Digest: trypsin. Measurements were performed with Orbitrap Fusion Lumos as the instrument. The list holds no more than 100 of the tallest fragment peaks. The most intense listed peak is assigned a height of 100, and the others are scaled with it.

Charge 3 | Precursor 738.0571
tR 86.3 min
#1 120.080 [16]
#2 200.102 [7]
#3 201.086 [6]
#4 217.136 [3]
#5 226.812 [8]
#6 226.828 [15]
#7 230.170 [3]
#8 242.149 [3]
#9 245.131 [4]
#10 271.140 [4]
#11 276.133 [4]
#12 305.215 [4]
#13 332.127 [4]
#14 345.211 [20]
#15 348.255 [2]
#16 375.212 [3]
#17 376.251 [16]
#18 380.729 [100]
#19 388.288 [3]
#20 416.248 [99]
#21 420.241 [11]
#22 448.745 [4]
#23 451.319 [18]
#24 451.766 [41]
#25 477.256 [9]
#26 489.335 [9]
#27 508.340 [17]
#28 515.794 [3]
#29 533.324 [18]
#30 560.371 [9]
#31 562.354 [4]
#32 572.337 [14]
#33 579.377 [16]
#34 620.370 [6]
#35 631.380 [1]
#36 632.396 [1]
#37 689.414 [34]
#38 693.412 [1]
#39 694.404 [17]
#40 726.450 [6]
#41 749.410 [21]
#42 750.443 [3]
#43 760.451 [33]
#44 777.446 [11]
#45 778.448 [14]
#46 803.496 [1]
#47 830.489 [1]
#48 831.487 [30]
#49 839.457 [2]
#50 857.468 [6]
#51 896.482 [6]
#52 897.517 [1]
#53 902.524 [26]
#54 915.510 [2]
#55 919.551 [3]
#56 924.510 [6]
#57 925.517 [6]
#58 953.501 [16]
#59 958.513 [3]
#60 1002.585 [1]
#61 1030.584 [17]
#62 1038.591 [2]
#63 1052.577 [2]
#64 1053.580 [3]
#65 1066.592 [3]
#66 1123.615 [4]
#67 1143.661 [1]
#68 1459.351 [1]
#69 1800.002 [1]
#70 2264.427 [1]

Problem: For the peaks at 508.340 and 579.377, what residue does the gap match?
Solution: The step is 71.037; alanine (A) has residue mass 71.037 and matches it.

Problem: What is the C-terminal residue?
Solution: K (lysine).

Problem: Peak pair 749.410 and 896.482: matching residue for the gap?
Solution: Here the gap is 147.072, a match for phenylalanine (F) with its residue mass of 147.068.

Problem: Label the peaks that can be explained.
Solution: 120.08 is immonium F, 305.22 is intact tag, 348.26 is a(1), 376.25 is b(1), 451.32 is y(1), 508.34 is y(2), 562.35 is y(3)-NH3, 579.38 is y(3), 620.37 is b(3), 694.40 is y(4), 749.41 is b(4), 857.47 is y(5), 896.48 is b(5), 953.50 is b(6), 958.51 is y(6), 1038.59 is a(7), 1066.59 is b(7), 1123.62 is b(8)

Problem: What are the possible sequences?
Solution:
  (+304.21)-APFEFGLGMTYN(+0.98)AGK(+304.21) [confident]

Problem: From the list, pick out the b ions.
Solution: b1, b3, b4, b5, b6, b7 and b8.

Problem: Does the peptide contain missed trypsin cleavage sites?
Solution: None.